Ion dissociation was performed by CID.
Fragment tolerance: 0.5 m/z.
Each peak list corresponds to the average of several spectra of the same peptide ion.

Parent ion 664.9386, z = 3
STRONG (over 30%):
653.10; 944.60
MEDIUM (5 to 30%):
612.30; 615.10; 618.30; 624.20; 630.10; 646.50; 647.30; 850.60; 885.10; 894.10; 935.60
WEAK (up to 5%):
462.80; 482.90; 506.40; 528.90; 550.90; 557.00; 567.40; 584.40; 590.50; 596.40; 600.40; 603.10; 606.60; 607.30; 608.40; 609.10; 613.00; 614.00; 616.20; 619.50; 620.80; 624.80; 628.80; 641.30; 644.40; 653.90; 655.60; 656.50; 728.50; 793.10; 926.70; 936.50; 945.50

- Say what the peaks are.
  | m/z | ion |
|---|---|
| 653.10 | y6 |
| 653.90 | y6 isotope |
| 728.50 | b13²⁺ |
| 793.10 | b14²⁺ |
| 850.60 | b15²⁺ |
| 894.10 | b16²⁺ |
| 935.60 | b17-H2O²⁺ |
| 944.60 | b17²⁺ |

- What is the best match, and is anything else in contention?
  AKDSHQQESTNNDEDSTS
Certainty: 99%

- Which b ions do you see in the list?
  b13, b14, b15, b16 and b17.